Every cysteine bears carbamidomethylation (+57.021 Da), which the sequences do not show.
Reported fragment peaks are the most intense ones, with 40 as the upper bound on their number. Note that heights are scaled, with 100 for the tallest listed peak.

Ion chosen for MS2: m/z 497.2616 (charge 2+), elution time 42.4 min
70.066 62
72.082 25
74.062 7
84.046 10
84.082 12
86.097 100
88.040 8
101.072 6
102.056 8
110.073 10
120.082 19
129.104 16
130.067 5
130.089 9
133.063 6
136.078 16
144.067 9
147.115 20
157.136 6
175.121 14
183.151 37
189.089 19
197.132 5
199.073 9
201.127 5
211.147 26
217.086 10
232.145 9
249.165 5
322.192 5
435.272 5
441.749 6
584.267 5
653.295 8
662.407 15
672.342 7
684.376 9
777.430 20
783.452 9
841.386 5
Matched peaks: 175.121 (y1 +R), 322.192 (y2 +F), 435.272 (y3 +I), 662.407 (y6 +GGL), 777.430 (y7 +D), 217.086 (b2 +DT), 199.073 (b2-H2O), 88.040 (a1), 189.089 (a2), 74.062 (imm T), 86.097 (imm L/I), 120.082 (imm F)
Assignment: DTDGGLIFR
Match confidence: 99%
PTMs: none
Elemental formula: C43H68N12O15
Calculated monoisotopic mass: 992.4927 Da
Error: +16.0 ppm
Matched intensity: 39%
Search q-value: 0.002
Protein: Melanotransferrin (MELTF, P08582)
Taxon: Homo sapiens
Precursor neutral mass: 992.509 Da
Specificity: one end was not made by the enzyme
Order not fixed by the main ion series: D1-T2, G4-L6

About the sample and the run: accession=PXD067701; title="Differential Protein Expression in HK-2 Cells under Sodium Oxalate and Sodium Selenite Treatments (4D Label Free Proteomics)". Taxon: Homo sapiens. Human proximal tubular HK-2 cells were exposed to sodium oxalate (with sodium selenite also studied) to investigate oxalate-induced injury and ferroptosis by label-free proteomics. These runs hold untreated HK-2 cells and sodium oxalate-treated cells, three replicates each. The sample: strain: HK-2; material: cells. The proteins had been digested by trypsin. Instrument: Q Exactive, HCD.